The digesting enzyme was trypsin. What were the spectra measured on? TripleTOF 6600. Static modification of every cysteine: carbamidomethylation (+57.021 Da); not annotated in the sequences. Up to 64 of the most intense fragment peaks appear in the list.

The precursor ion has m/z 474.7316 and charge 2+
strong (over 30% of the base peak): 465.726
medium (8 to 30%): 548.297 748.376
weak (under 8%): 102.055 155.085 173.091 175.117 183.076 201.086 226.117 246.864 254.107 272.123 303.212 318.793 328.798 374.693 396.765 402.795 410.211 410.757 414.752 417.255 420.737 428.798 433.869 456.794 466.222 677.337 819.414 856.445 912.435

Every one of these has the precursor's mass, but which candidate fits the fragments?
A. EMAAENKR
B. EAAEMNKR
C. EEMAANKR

Choice B (EAAEMNKR). Matching b and y ions: 5 for A, 11 for B and 5 for C.

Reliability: near certain, 99%
Labelled peaks:
y1	175.117
y2	303.212
y3	417.255
y4	548.297
y5	677.337
y6	748.376
y6(2+)	374.693
y7	819.414
y7(2+)	410.211
b2	201.086
b3	272.123
b2-H2O	183.076
a1	102.055
a2	173.091
parent-H2O(2+)	465.726
parent-NH3(2+)	466.222